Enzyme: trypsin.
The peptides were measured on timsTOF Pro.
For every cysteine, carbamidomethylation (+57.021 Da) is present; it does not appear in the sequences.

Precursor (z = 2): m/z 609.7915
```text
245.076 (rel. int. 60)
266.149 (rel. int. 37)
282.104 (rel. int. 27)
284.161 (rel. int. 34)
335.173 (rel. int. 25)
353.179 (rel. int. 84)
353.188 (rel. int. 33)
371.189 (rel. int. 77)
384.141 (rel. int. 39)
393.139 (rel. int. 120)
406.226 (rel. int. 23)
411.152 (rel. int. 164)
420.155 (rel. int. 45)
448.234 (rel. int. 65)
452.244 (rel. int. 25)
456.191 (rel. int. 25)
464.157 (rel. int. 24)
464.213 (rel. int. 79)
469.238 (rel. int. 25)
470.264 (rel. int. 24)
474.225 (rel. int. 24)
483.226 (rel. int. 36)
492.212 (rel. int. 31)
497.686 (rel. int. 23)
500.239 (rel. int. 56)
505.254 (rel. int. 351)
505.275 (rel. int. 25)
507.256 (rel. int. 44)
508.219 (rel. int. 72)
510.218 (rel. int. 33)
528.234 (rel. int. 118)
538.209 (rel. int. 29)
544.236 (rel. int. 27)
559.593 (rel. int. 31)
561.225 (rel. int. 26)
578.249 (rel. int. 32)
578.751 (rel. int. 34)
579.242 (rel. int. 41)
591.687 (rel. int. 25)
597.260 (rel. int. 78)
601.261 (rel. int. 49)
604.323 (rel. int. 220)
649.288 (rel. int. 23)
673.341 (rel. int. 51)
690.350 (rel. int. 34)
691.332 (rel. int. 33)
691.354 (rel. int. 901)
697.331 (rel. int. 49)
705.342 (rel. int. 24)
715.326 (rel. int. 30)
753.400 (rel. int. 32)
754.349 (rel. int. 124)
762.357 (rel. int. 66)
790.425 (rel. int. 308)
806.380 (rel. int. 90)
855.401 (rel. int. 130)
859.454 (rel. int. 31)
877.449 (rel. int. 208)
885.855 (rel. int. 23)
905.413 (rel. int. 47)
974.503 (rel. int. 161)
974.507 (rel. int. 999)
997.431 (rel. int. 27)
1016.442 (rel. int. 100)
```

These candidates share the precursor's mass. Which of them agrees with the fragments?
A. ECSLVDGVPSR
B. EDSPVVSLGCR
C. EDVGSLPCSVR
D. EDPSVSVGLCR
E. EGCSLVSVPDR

D (EDPSVSVGLCR).

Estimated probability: 99%
Peaks accounted for:
mz,ion
448.234,y3
505.254,y4
604.323,y5
691.354,y6
790.425,y7
877.449,y8
974.507,y9
245.076,b2
528.234,b5
673.341,y6-18
859.454,y8-18
411.152,b4-18
510.218,b5-18
266.149,int. PSV-18
284.161,int. PSV
371.189,int. PSVS